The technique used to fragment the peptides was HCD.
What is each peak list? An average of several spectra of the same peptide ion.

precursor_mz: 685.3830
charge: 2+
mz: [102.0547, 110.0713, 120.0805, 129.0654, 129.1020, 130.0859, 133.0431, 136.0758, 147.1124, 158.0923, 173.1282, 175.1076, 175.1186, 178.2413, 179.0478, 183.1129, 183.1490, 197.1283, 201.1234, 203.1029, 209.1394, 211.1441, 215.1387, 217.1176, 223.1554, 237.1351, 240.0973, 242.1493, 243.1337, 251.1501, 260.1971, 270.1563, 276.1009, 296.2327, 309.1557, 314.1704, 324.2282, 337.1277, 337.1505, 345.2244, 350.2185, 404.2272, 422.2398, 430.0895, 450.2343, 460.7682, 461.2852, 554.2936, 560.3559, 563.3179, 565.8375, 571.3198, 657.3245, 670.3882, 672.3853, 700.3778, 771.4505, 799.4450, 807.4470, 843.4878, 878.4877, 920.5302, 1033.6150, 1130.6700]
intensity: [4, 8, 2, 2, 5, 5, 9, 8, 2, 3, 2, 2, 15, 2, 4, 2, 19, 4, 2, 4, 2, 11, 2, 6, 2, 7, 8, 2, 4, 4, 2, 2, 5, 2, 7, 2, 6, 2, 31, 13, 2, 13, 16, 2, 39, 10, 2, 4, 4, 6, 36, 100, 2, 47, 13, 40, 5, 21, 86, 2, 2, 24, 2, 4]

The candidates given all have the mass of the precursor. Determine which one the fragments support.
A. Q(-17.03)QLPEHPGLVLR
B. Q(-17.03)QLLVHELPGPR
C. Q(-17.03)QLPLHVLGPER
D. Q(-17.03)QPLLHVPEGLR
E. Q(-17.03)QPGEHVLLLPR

D, i.e. Q(-17.03)QPLLHVPEGLR.

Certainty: 99%
Peak identities: 102.0547 immonium E, 110.0713 immonium H, 158.0923 y1-NH3, 175.1186 y1, 183.1490 PL-CO internal, 197.1283 VP internal, 209.1394 HV-CO internal, 211.1441 PL internal, 223.1554 LH-CO internal, 237.1351 HV internal, 240.0973 b2, 251.1501 LH internal, 309.1557 a3, 324.2282 PLL internal, 337.1505 b3, 345.2244 y3, 350.2185 LHV internal, 404.2272 y7++, 422.2398 a4, 450.2343 b4, 460.7682 y8++, 461.2852 PLLH internal, 554.2936 y5-NH3, 560.3559 PLLHV internal, 563.3179 b5, 565.8375 y10++, 571.3198 y5, 670.3882 y6, 672.3853 a6, 700.3778 b6, 771.4505 a7, 799.4450 b7, 807.4470 y7, 878.4877 b8-H2O, 920.5302 y8, 1033.6150 y9, 1130.6700 y10